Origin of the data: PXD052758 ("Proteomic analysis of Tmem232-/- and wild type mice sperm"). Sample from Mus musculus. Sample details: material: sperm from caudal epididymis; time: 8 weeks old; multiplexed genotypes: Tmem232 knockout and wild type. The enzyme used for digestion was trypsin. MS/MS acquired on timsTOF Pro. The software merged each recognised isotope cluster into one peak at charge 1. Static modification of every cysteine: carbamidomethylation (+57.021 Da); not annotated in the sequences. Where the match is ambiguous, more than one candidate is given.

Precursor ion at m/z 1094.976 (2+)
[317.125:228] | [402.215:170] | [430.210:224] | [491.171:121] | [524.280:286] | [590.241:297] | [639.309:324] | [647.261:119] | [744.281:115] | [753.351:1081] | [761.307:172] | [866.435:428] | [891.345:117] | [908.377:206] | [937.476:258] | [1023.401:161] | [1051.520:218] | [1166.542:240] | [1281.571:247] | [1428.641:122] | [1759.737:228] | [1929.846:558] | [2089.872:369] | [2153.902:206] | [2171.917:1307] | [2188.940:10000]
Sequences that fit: {"VCGLCGNFDDNAINDFTTR": "99%"}
Modifications: only the fixed ones
Calculated mass: 2187.9314 Da
Matched intensity: 91%
Bond coverage: 15 of 18
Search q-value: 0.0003
Precursor neutral mass: 2187.937 Da
Residues whose order the peaks leave open: F16-R19
Fragment matches: b3 (317.125), a4 (402.215), b4 (430.210), internal CGLC (491.171), y4 (524.280), b5 (590.241), y5 (639.309), b6 (647.261), b7-NH3 (744.281), y6 (753.351), b7 (761.307), y7 (866.435), b8-NH3 (891.345), b8 (908.377), y8 (937.476), b9 (1023.401), y9 (1051.520), y10 (1166.542), y11 (1281.571), y12 (1428.641), y15 (1759.737), y17 (1929.846), y18 (2089.872), precursor (2188.940)